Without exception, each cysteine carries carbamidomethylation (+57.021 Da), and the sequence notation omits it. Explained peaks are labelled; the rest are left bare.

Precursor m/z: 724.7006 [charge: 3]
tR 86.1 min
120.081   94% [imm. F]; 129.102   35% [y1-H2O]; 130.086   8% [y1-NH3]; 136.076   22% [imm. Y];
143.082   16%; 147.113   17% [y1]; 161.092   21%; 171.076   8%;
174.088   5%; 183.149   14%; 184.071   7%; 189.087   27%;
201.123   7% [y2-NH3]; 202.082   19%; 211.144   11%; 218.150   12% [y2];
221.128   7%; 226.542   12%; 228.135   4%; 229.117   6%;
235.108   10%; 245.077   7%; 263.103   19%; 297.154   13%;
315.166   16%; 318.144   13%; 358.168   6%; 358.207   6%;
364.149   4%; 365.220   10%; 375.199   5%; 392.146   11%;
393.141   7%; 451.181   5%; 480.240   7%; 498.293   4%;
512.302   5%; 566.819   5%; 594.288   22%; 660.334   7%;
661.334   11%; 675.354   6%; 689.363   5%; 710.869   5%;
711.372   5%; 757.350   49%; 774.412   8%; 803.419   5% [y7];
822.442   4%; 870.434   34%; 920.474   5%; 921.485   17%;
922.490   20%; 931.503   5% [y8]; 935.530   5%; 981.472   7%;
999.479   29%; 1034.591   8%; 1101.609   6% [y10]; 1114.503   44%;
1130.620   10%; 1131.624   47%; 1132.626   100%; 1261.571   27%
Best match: KMDDFASYLGLKDVEELAK 90%
Matched intensity: 21% | Backbone bonds with an ion: 5 of 18 | Protein: Alcohol dehydrogenase, class IV (Ferpe_1234, H9UCS9) | Species: Fervidobacterium pennivorans | Stretches of unproven order: K1-L9, G10-L11, D13-L17
Probably co-isolated: STFDELYNDFAK/2 at m/z 725.33, with 189.09 b2, 365.22 y3, 451.18 b4, 594.29 y5, 757.35 y6, 870.43 y7, 999.48 y8, 1114.50 y9, 1261.57 y10

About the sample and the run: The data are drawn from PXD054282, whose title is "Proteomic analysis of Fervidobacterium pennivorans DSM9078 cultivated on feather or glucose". The analysed material came from Fervidobacterium pennivorans DSM 9078. The sample: strain: DSM 9078; genome: CP003260. Digestion of the proteins employed trypsin. Mass spectrometer used: Orbitrap Exploris 480.